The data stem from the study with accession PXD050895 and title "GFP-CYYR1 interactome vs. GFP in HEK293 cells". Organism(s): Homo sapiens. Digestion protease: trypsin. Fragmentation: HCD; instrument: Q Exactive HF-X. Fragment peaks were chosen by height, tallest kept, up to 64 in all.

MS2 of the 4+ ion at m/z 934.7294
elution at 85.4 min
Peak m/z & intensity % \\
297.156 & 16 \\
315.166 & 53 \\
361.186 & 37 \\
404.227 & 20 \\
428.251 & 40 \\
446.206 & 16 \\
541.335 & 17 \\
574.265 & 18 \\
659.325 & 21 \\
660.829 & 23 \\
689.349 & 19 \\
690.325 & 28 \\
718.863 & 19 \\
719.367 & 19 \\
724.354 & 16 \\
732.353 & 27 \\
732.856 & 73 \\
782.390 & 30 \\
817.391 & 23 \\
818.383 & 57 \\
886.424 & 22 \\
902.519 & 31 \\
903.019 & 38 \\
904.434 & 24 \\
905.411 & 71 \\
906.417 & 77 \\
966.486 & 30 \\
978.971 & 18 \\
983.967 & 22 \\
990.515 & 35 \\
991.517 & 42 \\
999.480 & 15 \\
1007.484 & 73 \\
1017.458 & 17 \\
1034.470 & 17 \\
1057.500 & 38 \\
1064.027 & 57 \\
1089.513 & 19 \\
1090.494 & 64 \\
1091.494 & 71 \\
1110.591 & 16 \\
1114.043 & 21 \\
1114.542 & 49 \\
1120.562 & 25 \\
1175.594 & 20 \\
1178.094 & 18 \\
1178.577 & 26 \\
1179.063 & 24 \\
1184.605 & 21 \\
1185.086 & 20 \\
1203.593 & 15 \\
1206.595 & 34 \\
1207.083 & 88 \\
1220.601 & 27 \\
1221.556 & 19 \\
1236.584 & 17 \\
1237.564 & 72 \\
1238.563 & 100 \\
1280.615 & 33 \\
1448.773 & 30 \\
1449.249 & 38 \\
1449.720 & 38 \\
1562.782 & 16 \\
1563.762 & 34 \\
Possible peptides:
* NSLLIAPMPTASTAQILGNNESIEPYTSNIYTRR (90%)
PTMs: none | Formula: C162H263N45O54S | Calculated mass: 3734.8938 Da | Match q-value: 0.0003 | Taxon: Homo sapiens
Peak labels:
b3-H2O	297.156
b3	315.166
b4	428.251
b5	541.335
y16++	978.971
y17++	1007.484
y18++	1064.027
y19++	1120.562
y20-H2O++	1175.594
y20++	1184.605
y28++	1562.782